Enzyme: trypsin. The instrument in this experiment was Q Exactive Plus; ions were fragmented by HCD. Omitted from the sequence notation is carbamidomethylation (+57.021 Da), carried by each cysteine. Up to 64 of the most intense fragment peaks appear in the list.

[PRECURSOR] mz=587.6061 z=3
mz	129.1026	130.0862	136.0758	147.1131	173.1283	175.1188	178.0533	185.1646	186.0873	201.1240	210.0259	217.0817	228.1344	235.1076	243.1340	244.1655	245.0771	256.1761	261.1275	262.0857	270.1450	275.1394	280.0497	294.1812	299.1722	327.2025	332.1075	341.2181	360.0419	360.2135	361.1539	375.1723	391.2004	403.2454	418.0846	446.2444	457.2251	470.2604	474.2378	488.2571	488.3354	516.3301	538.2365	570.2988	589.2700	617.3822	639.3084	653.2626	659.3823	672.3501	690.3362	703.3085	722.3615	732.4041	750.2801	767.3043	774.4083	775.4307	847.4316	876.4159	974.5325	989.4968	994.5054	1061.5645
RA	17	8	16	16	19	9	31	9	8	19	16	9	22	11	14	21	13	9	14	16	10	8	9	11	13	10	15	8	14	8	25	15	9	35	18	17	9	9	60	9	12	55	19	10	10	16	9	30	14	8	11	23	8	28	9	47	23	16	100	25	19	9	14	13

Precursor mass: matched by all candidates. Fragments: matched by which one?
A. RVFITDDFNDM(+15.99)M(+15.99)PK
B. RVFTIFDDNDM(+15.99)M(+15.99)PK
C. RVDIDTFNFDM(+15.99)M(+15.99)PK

(A)
The number of matched b and y ions is 13 for A, 10 for B and 7 for C.

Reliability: secure
Ion assignments:
ion	m/z
b7	847.43
y4-CH4SO	474.24
b4	516.33
y6	767.30
b3	403.25
y5	653.26
b6	732.40
y6-CH4SO	703.31
y2	244.17
y4	538.24
y1-H2O	129.10
y1	147.11
b5	617.38
TDD internal	332.11
b8	994.51
a4	488.34
y3-CH4SO	327.20
y6-NH3	750.28
b2	256.18
y3	391.20
y1-NH3	130.09